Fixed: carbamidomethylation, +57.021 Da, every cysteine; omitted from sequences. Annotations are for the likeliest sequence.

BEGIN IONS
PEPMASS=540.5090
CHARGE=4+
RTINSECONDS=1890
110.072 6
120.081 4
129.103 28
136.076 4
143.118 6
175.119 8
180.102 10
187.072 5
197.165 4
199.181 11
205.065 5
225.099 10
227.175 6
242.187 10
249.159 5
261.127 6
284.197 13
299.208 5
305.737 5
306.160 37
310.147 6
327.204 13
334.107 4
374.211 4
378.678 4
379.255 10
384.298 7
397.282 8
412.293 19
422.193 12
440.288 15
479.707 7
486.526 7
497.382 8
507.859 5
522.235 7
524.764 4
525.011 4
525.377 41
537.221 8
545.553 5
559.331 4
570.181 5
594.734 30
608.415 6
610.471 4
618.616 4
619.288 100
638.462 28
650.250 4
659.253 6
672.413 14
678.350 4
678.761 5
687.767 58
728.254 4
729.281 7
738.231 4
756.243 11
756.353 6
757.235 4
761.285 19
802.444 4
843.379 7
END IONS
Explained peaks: {"175.119": "y(1) +R", "306.160": "y(2) +M", "522.235": "y(4) +SE", "619.288": "y(5) +P", "310.147": "y(5)(2+)", "756.353": "y(6) +H", "378.678": "y(6)(2+)", "843.379": "y(7) +S", "422.193": "y(7)(2+)", "479.707": "y(8)(2+) +D", "537.221": "y(9)(2+) +D", "594.734": "y(10)(2+) +D", "659.253": "y(11)(2+) +E", "687.767": "y(12)(2+) +G", "761.285": "y(13)(2+) +M[Oxidation]", "507.859": "y(13)(3+)", "545.553": "y(14)(3+) +I", "242.187": "b(2) +LK", "299.208": "b(3) +G", "412.293": "b(4) +I", "525.377": "b(5) +I", "638.462": "b(6) +I", "650.250": "y(11)-H2O(2+)", "678.761": "y(12)-H2O(2+)", "729.281": "y(13)-CH4SO(2+)", "384.298": "a(4)", "497.382": "a(5)", "187.072": "internal GE", "199.181": "internal II-CO", "205.065": "internal M[Oxidation]G", "225.099": "internal SH", "227.175": "internal II", "261.127": "internal IM[Oxidation]", "284.197": "internal GII", "334.107": "internal M[Oxidation]GE", "374.211": "internal IIM[Oxidation]", "397.282": "internal GIII", "110.072": "H immonium"}
Peptide: LKGIIIM[Oxidation]GEDDDSHPSEMR [99%]
Mods: oxidation on M7
Molecular formula: C89H147N25O33S2
Explained intensity: 74%
Cleavages seen: 16 of 18
Order not fixed by the main ion series: L1-K2, S16-E17

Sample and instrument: Material from Homo sapiens was analysed. Digestion of the proteins employed trypsin. Fragmentation used: HCD.